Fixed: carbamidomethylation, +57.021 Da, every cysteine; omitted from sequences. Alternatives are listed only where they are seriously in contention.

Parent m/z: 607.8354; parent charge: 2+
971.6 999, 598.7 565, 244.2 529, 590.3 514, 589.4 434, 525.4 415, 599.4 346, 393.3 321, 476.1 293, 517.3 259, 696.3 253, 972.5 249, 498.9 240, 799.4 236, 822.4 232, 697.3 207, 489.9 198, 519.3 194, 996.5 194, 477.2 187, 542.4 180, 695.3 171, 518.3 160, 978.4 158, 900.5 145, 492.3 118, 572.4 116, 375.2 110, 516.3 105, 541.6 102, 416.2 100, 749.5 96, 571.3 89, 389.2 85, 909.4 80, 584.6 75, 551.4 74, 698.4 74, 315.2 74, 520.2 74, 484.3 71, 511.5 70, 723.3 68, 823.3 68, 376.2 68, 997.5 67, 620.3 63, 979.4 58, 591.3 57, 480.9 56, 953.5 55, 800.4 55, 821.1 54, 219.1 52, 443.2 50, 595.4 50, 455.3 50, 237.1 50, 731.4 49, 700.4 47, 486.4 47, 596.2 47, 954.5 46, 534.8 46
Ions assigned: 244.2 y2; 315.2 y3; 416.2 y4; 731.4 y7; 484.3 b4; 700.4 b6; 799.4 b7; 900.5 b8; 971.6 b9; 953.5 b9-H2O; 571.3 a5; 598.7 prec-H2O++; 800.4 b7 iso1; 972.5 b9 iso1
Possible peptides:
- KELLDTVTAPQ, very strong
Elemental formula: C53H91N13O19 | Calculated monoisotopic mass: 1213.6554 Da | Error: +0.7 ppm | Backbone bonds with an ion: 5 of 10 | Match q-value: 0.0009 | Organism: Homo sapiens | Termini: one end was not made by the enzyme

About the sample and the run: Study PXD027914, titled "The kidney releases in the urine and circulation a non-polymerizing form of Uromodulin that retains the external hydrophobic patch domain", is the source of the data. Organism of origin: Homo sapiens. The sample: method: Orbitrap Fusion Lumos, chymotrypsin digest, CID. The sample was digested using chymotrypsin. Fragmented using CID. Fragment m/z values are accurate only to about 0.5.